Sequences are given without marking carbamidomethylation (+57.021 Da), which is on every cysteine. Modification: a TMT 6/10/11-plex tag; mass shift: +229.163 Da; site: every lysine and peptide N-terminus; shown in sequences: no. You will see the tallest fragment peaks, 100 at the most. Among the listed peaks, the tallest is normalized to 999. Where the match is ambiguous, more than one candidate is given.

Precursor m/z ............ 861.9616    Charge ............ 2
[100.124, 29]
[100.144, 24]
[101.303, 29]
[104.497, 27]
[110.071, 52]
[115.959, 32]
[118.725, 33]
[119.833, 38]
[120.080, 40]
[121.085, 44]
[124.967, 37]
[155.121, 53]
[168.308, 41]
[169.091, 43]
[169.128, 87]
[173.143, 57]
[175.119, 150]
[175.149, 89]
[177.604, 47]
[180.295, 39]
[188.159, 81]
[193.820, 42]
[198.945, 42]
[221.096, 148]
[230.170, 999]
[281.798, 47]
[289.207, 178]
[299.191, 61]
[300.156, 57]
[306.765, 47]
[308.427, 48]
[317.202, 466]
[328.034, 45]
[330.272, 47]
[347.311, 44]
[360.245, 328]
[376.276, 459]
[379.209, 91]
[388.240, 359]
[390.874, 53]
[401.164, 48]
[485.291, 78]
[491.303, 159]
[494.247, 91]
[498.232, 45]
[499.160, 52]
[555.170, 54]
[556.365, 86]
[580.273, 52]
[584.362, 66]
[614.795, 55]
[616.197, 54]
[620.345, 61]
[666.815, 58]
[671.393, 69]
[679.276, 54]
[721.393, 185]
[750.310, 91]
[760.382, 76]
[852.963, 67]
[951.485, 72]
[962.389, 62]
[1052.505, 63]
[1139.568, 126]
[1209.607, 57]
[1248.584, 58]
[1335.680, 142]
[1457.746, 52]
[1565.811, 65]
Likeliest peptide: SAPVSTTETEDK
Confidence: 0.99
Modified residues: only the fixed ones
Calculated mass: 1721.9089 Da
Bond coverage: 10 of 11
Precursor neutral mass: 1721.909 Da
Residues whose order the peaks leave open: T7-E8
Annotated peaks:
* 230.17 = intact tag
* 317.20 = b1
* 376.28 = y1
* 388.24 = b2
* 360.25 = a2
* 721.39 = y4
* 289.21 = a1
* 491.30 = y2
* 1335.68 = y10
* 1139.57 = y8
* 556.37 = a4
* 485.29 = b3
* 951.49 = y6
* 671.39 = b5
* 852.96 = parent-H2O 2+
* 584.36 = b4
* 620.35 = y3

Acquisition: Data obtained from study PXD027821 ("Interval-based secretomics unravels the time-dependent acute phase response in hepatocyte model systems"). Species of origin: Homo sapiens. The sample: material: secretome (cell culture supernatant). Digestion enzyme: trypsin. The instrument used was Q Exactive.